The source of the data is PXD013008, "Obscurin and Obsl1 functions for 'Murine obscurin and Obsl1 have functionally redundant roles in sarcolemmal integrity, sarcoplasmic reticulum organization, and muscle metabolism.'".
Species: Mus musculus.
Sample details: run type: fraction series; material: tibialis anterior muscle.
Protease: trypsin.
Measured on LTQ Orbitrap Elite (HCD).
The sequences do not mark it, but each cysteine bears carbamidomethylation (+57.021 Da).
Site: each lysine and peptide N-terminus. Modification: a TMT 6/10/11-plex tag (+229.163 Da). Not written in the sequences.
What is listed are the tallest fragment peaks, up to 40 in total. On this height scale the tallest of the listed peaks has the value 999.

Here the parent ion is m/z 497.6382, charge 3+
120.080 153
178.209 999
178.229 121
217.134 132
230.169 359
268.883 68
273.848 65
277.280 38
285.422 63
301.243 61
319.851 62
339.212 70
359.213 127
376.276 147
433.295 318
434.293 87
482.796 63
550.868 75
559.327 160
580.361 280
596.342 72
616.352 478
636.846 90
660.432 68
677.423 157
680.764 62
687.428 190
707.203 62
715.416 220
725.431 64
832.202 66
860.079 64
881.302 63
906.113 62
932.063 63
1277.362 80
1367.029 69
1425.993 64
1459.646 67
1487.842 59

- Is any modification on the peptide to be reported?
  No, there is none to report.

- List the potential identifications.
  {"EVTGVVPFGK": "99%"}

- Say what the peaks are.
  y1+ 376.276; y2+ 433.295; y3+ 580.361; y4+ 677.423; y4++ 339.212; b1+ 359.213; b3+ 559.327; b4+ 616.352; b5+ 715.416; immonium F 120.080; tag ion 230.169

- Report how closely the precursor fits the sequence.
  theoretical_mz=497.6376; error=+1.2 ppm.

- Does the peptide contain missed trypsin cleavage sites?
  Zero missed sites.